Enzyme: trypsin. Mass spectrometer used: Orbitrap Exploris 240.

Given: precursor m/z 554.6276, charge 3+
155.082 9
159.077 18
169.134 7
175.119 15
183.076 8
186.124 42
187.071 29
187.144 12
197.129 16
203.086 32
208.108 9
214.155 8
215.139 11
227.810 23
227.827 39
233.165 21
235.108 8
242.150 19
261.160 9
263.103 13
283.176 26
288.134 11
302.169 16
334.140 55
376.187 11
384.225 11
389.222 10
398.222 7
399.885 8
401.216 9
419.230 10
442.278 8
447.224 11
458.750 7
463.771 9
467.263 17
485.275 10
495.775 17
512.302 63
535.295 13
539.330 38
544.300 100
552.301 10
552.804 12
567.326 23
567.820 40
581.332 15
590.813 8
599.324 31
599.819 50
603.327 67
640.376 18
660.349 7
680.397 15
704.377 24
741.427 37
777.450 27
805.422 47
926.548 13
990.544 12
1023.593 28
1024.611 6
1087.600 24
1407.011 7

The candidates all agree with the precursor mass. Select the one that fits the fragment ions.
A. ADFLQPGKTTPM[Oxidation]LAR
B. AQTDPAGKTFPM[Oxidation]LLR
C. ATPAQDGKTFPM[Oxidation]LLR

Select A (ADFLQPGKTTPM[Oxidation]LAR).

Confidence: high, 99%
Peak labels: 175.119 y1, 603.327 y5, 302.169 y5^2+, 704.377 y6, 805.422 y7, 467.263 y8^2+, 990.544 y9, 495.775 y9^2+, 1087.600 y10, 544.300 y10^2+, 187.071 b2, 334.140 b3, 447.224 b4, 442.278 y4-CH4SO, 539.330 y5-CH4SO, 640.376 y6-CH4SO, 741.427 y7-CH4SO, 458.750 y8-NH3^2+, 926.548 y9-CH4SO, 463.771 y9-CH4SO^2+, 1023.593 y10-CH4SO, 512.302 y10-CH4SO^2+, 535.295 y10-H2O^2+, 599.324 y11-H2O^2+, 599.819 y11-NH3^2+, 159.077 a2, 419.230 a4, 155.082 internal PG, 186.124 internal GK, 214.155 internal LQ-CO, 233.165 internal FL-CO, 235.108 internal DF-CO, 242.150 internal LQ, 261.160 internal FL, 263.103 internal DF, 283.176 internal PGK, 376.187 internal DFL, 384.225 internal PGKT, 485.275 internal PGKTT